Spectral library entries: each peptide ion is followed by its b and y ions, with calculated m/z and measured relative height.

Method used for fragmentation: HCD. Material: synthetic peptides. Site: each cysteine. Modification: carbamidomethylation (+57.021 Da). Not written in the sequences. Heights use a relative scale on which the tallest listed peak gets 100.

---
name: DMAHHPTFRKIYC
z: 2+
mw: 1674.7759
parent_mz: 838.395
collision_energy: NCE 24
Mz: [1084.561, 749.375, 592.230, 667.843, 780.882, 1221.595, 1221.620, 455.171, 679.843, 611.301, 611.313, 179.048, 715.362, 1334.679, 583.291, 342.112]
RelativeIntensity: [100, 63, 59, 47, 43, 37, 37, 28, 22, 21, 21, 17, 13, 7, 5, 5]
ann: ["y8", "b12^2", "b5", "b11^2", "y12^2", "b10", "y9", "b4", "y10^2", "b10^2", "y9^2", "y1", "y11^2", "b11", "y4", "y2"]

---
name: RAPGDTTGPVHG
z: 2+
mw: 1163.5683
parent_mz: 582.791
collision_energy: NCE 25
Mz: [545.275, 952.485, 213.098, 497.247, 668.336, 756.363, 409.219, 699.342, 937.437]
RelativeIntensity: [100, 89, 67, 16, 14, 14, 4, 4, 3]
ann: ["b11^2", "b10", "y2", "b5", "y7", "b8", "y4", "b7", "y10"]

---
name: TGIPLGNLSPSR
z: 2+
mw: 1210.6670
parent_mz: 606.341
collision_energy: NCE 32
Mz: [470.764, 940.521, 730.384, 446.236, 843.468, 272.160, 175.119, 159.076, 559.320, 673.363, 359.204, 527.306, 369.213, 653.362, 422.238, 262.151, 337.185]
RelativeIntensity: [100, 47, 30, 11, 10, 6, 5, 5, 5, 5, 5, 3, 2, 2, 1, 1, 1]
ann: ["y9^2", "y9", "y7", "y4", "y8", "b3", "y1", "b2", "y5", "y6", "y3", "y10^2", "b4", "b7", "y8^2", "y2", "y6^2"]

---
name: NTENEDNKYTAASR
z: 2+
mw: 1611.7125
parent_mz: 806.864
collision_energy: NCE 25
Mz: [699.318, 634.797, 668.336, 749.842, 910.474, 505.273, 1268.587, 1025.501, 216.098, 404.225, 1154.544, 796.431, 333.188, 703.253, 1397.629, 262.151, 588.226, 1108.454, 345.140, 175.119, 459.183, 817.296, 945.391, 1280.539, 1351.576, 577.775, 1209.502, 1438.608]
RelativeIntensity: [100, 90, 86, 82, 71, 63, 60, 57, 48, 32, 31, 28, 27, 26, 24, 24, 22, 20, 18, 15, 15, 12, 11, 9, 8, 5, 5, 3]
ann: ["y12^2", "y11^2", "y6", "y13^2", "y8", "y5", "y11", "y9", "b2", "y4", "y10", "y7", "y3", "b6", "y12", "y2", "b5", "b9", "b3", "y1", "b4", "b7", "b8", "b11", "b12", "y10^2", "b10", "b13"]

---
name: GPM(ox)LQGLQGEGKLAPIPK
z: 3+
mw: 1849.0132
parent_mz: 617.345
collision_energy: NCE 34
Mz: [244.166, 147.113, 302.117, 155.081, 1009.604, 415.201, 454.302, 654.388, 543.260, 713.365, 600.281, 525.340, 823.540, 774.959, 638.424, 718.417, 1307.768, 698.866, 1137.663, 841.424, 505.306, 569.335, 848.477, 357.250, 625.877, 663.348, 412.274, 1027.488, 803.935]
RelativeIntensity: [100, 16, 13, 9, 9, 8, 7, 7, 5, 5, 4, 4, 4, 4, 3, 3, 3, 3, 2, 2, 2, 2, 1, 1, 1, 1, 1, 1, 1]
ann: ["y2", "y1", "b3", "b2", "y10", "b4", "y4", "y13^2", "b5", "b7", "b6", "y5", "y8", "y15^2", "y6", "y14^2", "y13", "b14^2", "y11", "b8", "y10^2", "y11^2", "y16^2", "y3", "y12^2", "b13^2", "y8^2", "b10", "b16^2"]

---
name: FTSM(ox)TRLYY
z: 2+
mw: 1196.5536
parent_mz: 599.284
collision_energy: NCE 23
Mz: [949.445, 508.747, 249.123, 853.424, 1016.487, 182.081, 345.145, 475.226, 1050.492, 715.377, 862.413, 525.750, 740.340, 427.215, 614.330, 483.191, 458.229, 336.155, 584.238]
RelativeIntensity: [100, 43, 38, 32, 30, 28, 22, 22, 18, 14, 13, 12, 10, 9, 7, 3, 3, 2, 1]
ann: ["y7", "b8^2", "b2", "b7", "b8", "y1", "y2", "y7^2", "y8", "y5", "y6", "y8^2", "b6", "b7^2", "y4", "b4", "y3", "b3", "b5"]

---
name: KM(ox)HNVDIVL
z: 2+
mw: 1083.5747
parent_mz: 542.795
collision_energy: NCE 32
Mz: [371.171, 741.335, 427.713, 854.419, 231.170, 132.102, 626.308, 477.247, 953.487, 313.658, 527.240, 413.197, 264.123, 276.138]
RelativeIntensity: [100, 50, 49, 40, 20, 9, 8, 7, 6, 5, 3, 2, 2, 1]
ann: ["b6^2", "b6", "b7^2", "b7", "y2", "y1", "b5", "b8^2", "b8", "b5^2", "b4", "b3", "b4^2", "b2"]

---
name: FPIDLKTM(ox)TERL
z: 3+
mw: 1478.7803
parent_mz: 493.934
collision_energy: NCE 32
Mz: [561.795, 618.337, 504.281, 766.376, 666.863, 447.739, 894.471, 245.128, 518.293, 665.329, 1122.582, 288.203, 132.102, 1007.555, 473.239, 417.246, 383.692, 358.213, 674.850, 532.278]
RelativeIntensity: [100, 76, 45, 41, 35, 28, 12, 12, 11, 9, 8, 6, 4, 4, 4, 4, 2, 1, 1, 1]
ann: ["y9^2", "y10^2", "y8^2", "y6", "y11^2", "y7^2", "y7", "b2", "y4", "y5", "y9", "y2", "y1", "y8", "b4", "y3", "y6^2", "b3", "b11^2", "b9^2"]

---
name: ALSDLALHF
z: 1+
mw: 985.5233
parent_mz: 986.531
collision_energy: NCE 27
Mz: [303.145, 821.452, 571.309, 416.229, 684.393, 487.266, 500.271, 600.350, 387.187, 802.409, 715.377]
RelativeIntensity: [100, 64, 48, 35, 27, 19, 16, 14, 11, 7, 5]
ann: ["y2", "b8", "b6", "y3", "b7", "y4", "b5", "y5", "b4", "y7", "y6"]

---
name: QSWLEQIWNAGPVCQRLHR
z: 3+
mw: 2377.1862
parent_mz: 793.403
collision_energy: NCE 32
Mz: [747.381, 932.473, 867.952, 803.923, 175.119, 989.015, 869.452, 654.341, 216.098, 402.177, 1082.055, 561.801, 597.320, 515.261, 312.178, 1125.571]
RelativeIntensity: [100, 81, 63, 60, 56, 42, 41, 32, 25, 24, 23, 18, 15, 6, 5, 5]
ann: ["y12^2", "y15^2", "y14^2", "y13^2", "y1", "y16^2", "y6", "y11^2", "b2", "b3", "y17^2", "y9^2", "y10^2", "b4", "y2", "y18^2"]

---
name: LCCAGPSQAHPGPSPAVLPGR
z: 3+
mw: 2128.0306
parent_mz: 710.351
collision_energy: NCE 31
Mz: [1047.595, 928.465, 812.931, 848.450, 784.421, 274.122, 524.301, 329.193, 1184.653, 709.436, 1008.481, 442.277, 893.520, 434.153, 950.542, 175.119, 592.830]
RelativeIntensity: [100, 83, 78, 65, 45, 31, 16, 13, 13, 11, 10, 9, 9, 8, 8, 4, 4]
ann: ["y11", "y19^2", "y17^2", "y18^2", "y16^2", "b2", "y11^2", "y3", "y12", "y7", "y20^2", "y4", "y9", "b3", "y10", "y1", "y12^2"]